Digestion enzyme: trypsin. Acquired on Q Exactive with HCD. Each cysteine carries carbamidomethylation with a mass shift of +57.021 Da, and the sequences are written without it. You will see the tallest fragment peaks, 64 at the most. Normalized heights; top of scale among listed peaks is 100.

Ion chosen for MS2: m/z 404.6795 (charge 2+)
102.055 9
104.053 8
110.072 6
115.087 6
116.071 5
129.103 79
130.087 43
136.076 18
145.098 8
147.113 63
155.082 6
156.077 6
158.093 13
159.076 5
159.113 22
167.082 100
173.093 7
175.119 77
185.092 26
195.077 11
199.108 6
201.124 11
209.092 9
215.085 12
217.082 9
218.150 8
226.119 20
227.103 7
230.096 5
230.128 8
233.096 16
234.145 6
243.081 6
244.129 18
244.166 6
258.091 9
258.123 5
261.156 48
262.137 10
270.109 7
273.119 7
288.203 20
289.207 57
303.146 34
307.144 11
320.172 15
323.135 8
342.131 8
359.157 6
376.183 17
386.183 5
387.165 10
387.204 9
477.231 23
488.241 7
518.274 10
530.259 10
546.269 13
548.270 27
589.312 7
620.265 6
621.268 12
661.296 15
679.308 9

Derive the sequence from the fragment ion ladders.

Given a precursor m/z of 404.6795 and a charge of 2+, the neutral mass equals 807.344 Da.

Beginning at water plus a proton (19.018), read the y ions from the C-terminus:
y1 147.113: +128.095 = K
y2 261.156: +114.043 = N
y3 376.183: +115.027 = D
y4 477.231: +101.048 = T
y5 548.270: +71.039 = A
y6 679.308: +131.038 = M
Remaining mass between the last y ion and MH+: 129.04 = E

Peptide match EMATDNK; calc. mass 807.343 Da.

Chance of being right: 99%
Peak labels:
* 129.103 = y_1-H2O
* 147.113 = y_1
* 261.156 = y_2
* 130.087 = y_1-NH3
* 548.270 = y_5
* 477.231 = y_4
* 244.129 = y_2-NH3
* 376.183 = y_3
* 233.096 = a_2
* 661.296 = y_6-H2O
* 530.259 = y_5-H2O
* 102.055 = a_1
* 679.308 = y_6
* 104.053 = imm(M)
* 243.081 = b_2-H2O
* 359.157 = y_3-NH3